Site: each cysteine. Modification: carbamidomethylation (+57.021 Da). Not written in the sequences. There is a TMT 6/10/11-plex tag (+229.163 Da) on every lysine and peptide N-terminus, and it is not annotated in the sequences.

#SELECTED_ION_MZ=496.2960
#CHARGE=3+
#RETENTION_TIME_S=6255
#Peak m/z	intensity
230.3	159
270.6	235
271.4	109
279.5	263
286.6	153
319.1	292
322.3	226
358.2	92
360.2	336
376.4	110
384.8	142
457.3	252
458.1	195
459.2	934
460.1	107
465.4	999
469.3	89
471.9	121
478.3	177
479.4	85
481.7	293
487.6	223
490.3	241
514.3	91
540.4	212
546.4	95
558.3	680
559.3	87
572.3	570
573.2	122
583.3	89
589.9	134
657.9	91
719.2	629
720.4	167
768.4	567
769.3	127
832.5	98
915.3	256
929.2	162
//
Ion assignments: 322.3: y(2) | 459.2: y(3) | 230.3: y(3)(2+) | 572.3: y(4) | 286.6: y(4)(2+) | 719.2: y(5) | 360.2: y(5)(2+) | 832.5: y(6) | 465.4: y(7)(2+) | 358.2: b(1) | 457.3: b(2) | 558.3: b(3) | 768.4: b(5) | 384.8: b(5)(2+) | 915.3: b(6) | 583.3: b(8)(2+) | 490.3: precursor-H2O(3+) | 460.1: y(3) isotope | 559.3: b(3) isotope | 573.2: y(4) isotope | 720.4: y(5) isotope | 769.3: b(5) isotope
Proposed peptide: QVTPLFIHFR
Estimated confidence: very strong
Mods: only the fixed ones; Molecular formula: C69[13C]4H112N17[15N]O15; Theoretical neutral mass: 1485.8659 Da; Bonds covered: 8 of 9; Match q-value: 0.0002; Protein's organism: Homo sapiens

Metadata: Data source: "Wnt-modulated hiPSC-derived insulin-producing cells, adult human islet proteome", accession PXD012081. organism=Homo sapiens. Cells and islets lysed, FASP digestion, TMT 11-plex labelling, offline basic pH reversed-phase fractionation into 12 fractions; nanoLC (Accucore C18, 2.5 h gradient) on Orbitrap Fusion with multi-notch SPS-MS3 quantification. Experimental condition: run type: fraction series; material: hiPSC-derived pancreatic endocrine cells and adult pancreatic islets (mixed in TMT pool); extract: basic pH reversed-phase peptide fraction. Digestion protease: trypsin. The peptide ions were fragmented by CID; the mass spectrometer was Orbitrap Fusion. Expect fragment mass errors of up to 0.5 m/z.